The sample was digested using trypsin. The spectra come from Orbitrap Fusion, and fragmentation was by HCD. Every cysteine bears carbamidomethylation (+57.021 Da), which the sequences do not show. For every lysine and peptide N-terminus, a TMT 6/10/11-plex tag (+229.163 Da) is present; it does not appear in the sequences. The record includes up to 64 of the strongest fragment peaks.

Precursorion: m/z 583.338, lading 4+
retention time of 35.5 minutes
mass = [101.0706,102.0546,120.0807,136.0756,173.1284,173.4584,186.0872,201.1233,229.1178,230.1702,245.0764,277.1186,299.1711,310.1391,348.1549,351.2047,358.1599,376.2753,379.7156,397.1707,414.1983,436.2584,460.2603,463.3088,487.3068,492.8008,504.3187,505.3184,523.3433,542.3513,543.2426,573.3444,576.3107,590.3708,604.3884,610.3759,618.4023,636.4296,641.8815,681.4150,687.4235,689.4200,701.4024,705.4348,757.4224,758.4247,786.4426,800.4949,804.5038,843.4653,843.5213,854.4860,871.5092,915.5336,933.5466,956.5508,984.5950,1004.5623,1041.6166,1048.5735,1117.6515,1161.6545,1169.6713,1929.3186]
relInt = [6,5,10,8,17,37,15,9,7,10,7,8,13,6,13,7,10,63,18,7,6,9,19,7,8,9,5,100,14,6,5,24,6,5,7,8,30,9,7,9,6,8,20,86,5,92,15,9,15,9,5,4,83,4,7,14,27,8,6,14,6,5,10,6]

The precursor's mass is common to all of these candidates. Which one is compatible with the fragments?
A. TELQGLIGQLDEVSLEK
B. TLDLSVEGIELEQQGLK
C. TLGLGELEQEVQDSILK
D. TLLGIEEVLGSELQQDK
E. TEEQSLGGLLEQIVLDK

TELQGLIGQLDEVSLEK, listed as A. The number of matched b and y ions is 16 for A, 2 for B, 2 for C, 1 for D and 4 for E.

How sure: almost certain, 99%
Assigned peaks: 101.07 [immonium Q], 102.05 [immonium E], 173.13 [int. SL-CO], 186.09 [int. QG], 201.12 [int. SL], 229.12 [int. LD], 230.17 [cleaved tag], 245.08 [int. DE], 299.17 [int. LQG], 358.16 [int. LDE], 376.28 [y1], 414.20 [int. GQLD], 460.26 [b2], 487.31 [y2-H2O], 505.32 [y2], 573.34 [b3], 618.40 [y3], 687.42 [y4-H2O], 701.40 [b4], 705.43 [y4], 758.42 [b5], 804.50 [y5], 854.49 [b6-NH3], 871.51 [b6], 915.53 [y6-H2O], 933.55 [y6], 984.60 [b7], 1041.62 [b8], 1048.57 [y7], 1161.65 [y8], 1169.67 [b9]
Probable co-eluting peptide: LLEEEIIAFSK, 3+, precursor 584.02. Ions: 463.31 [y2], 610.38 [y3], 681.42 [y4], 843.47 [b5], 956.55 [b6]